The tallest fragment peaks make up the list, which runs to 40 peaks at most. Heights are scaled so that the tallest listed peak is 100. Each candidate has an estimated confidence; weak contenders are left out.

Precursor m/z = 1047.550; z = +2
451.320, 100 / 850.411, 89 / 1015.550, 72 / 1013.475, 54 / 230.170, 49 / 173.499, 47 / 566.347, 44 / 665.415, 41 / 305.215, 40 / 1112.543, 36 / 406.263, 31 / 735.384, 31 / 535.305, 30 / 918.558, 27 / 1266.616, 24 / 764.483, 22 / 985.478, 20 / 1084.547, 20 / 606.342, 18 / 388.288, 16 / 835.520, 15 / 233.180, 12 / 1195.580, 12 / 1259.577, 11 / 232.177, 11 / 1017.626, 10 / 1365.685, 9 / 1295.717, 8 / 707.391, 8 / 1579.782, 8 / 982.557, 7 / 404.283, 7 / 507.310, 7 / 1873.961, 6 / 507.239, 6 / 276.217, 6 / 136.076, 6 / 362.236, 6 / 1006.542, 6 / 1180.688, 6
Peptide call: [TMTpro]-TEAEDYVM[Oxidation]AVVDK[TMTpro] 0.99
Mods: a TMTpro tag on the N-terminus, oxidation on M8 and a TMTpro tag on K13
Elemental formula: C79[13C]14H150N16[15N]4O31S
Taxon: Rattus norvegicus
Precursor neutral mass: 2093.085 Da
Fragment matches: 451.320 y1, 850.411 b5, 1015.550 precursor-CH4SO++, 1013.475 b6, 566.347 y2, 665.415 y3, 305.215 whole tag, 1112.543 b7, 406.263 b1, 735.384 b4, 535.305 b2, 918.558 y6-CH4SO, 1266.616 b9-CH4SO, 764.483 y4, 985.478 a6, 1084.547 a7, 606.342 b3, 835.520 y5, 1195.580 b8-CH4SO, 1259.577 b8, 1017.626 y7-CH4SO, 1365.685 b10-CH4SO, 1295.717 y9-CH4SO, 707.391 a4, 1579.782 b12-CH4SO, 982.557 y6, 507.310 a2, 136.076 imm(Y), 1180.688 y8-CH4SO

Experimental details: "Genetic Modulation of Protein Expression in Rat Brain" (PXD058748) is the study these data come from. The origin of the sample is Rattus norvegicus. The sample: material: whole brain. Protein digestion was performed with trypsin. The fragmentation method was HCD, and the measurements were made on Orbitrap Fusion.